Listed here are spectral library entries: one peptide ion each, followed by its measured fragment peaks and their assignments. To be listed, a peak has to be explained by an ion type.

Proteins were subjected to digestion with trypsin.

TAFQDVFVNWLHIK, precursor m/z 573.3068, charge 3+
101.0704 14 immonium Q
110.0712 11 immonium H
120.0805 100 immonium F
147.1126 13 y1
159.0915 11 immonium W
219.1489 4 VF-CO internal
223.1559 4 LH-CO internal
247.1450 4 VF internal
251.1501 9 LH internal
260.1975 7 y2
276.1337 14 FQ internal
343.1599 7 QDV internal
391.1604 20 FQD internal
397.2595 20 y3
510.3418 13 y4
551.2737 8 NWLH internal
696.4185 16 y5
810.4611 37 y6
909.5275 26 y7
1056.5970 31 y8
1270.6990 14 y10
1380.7438 14 y11-H2O
Confidence in the match: secure

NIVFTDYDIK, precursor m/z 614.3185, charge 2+
120.0805 11 immonium F
129.1008 27 y1-H2O
136.0755 5 immonium Y
147.1104 9 y1
200.1392 100 a2
219.1494 5 VF-CO internal
221.1271 1 FT-CO internal
228.1341 31 b2
247.1440 4 VF internal
249.1237 2 FT internal
260.1971 11 y2
279.0975 2 DY internal
327.2036 10 b3
364.1504 3 FTD internal
375.2248 6 y3
394.1240 4 DYD internal
538.2867 11 y4
653.3146 7 y5
754.3594 18 y6
901.4301 39 y7
982.4912 4 y8-H2O
1000.4986 53 y8
Confidence in the match: secure

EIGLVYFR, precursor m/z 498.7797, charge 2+
102.0557 5 a1
120.0807 6 immonium F
136.0754 6 immonium Y
158.0915 2 y1-NH3
175.1191 16 y1
215.1392 54 a2
243.1344 4 b2
270.1815 6 GLV internal
300.1558 3 b3
305.1610 7 y2-NH3
322.1879 10 y2
395.2307 4 b4-H2O
468.2241 6 y3-NH3
485.2510 44 y3
584.3195 62 y4
697.4042 9 y5
737.3983 2 y6-NH3
754.4246 100 y6
Confidence in the match: secure

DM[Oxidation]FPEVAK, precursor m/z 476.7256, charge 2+
120.0806 86 immonium F
147.1102 86 y1
201.1198 30 y2-NH3
218.1504 34 y2
263.0703 73 b2
272.1653 21 y5^2
317.2147 30 y3
543.3153 100 y5
Confidence in the match: secure

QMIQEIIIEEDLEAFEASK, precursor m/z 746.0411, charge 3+
120.0806 100 immonium F
147.1126 30 y1
215.1377 25 EI-CO internal
230.1127 57 QE-CO internal
243.1327 39 EI internal
258.1094 17 QE internal
305.1817 20 y3
371.1895 23 IQE internal
434.2245 22 y4
502.2334 13 MIQE internal
581.2910 40 y5
613.2656 31 b5-NH3
630.2898 75 b5
652.3286 54 y6
725.3591 33 b6-H2O
743.3774 70 b6
781.3625 81 y7
856.4602 51 b7
894.4481 51 y8
1009.4753 37 y9
1138.5328 33 y10
1267.5577 34 y11
Confidence in the match: secure